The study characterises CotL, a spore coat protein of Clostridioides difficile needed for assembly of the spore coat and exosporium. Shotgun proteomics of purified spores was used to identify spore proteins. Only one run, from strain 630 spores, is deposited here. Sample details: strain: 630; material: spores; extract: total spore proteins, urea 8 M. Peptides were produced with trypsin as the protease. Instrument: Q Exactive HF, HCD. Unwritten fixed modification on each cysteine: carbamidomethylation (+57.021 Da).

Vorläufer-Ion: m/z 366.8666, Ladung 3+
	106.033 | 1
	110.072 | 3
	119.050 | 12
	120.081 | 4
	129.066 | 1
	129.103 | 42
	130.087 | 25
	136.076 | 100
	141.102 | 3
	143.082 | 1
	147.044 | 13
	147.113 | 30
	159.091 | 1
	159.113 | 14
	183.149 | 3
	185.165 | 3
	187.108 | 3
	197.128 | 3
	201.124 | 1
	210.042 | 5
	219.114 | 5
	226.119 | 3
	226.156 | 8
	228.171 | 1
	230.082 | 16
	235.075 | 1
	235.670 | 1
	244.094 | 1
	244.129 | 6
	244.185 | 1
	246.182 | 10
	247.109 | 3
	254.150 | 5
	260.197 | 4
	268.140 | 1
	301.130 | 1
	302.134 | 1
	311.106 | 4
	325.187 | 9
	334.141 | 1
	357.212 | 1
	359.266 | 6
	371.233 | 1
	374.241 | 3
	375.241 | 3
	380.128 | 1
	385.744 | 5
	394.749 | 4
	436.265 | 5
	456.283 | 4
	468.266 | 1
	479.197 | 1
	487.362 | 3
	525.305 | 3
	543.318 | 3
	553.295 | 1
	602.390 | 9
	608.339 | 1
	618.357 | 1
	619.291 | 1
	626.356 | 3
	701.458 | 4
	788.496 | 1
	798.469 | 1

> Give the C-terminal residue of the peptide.
K (lysine).

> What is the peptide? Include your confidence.
YM[+15.9949]SVDKIVK
Probability correct: 99%

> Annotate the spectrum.
129.10 y1-H2O
130.09 y1-NH3
136.08 Imm-Y
147.11 y1
159.11 int. SV-CO
187.11 int. SV
228.17 y2-H2O
235.08 int. M[+15.9949]S
235.67 y4-NH3(2+)
244.13 int. DK
244.19 y4(2+)
246.18 y2
247.11 b2-CH4SO
302.13 int. SVD
311.11 b2
334.14 b3-CH4SO
357.21 int. DKI
359.27 y3
380.13 b3-H2O
385.74 y7-H2O(2+)
394.75 y7(2+)
436.27 y8-CH4SO(2+)
456.28 int. VDKI
468.27 y8(2+)
479.20 b4-H2O
487.36 y4
602.39 y5
701.46 y6
788.50 y7

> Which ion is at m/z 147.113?
At m/z 147.113 the ion is y1, which denotes the last residue (K), charge 1+.

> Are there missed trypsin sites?
missed=1; after K6.

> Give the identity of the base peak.
The ion observed at m/z 136.076 is Imm-Y. It represents the immonium ion of tyrosine.

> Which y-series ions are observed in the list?
y1, y2, y3, y4, y5, y6, y7 and y8.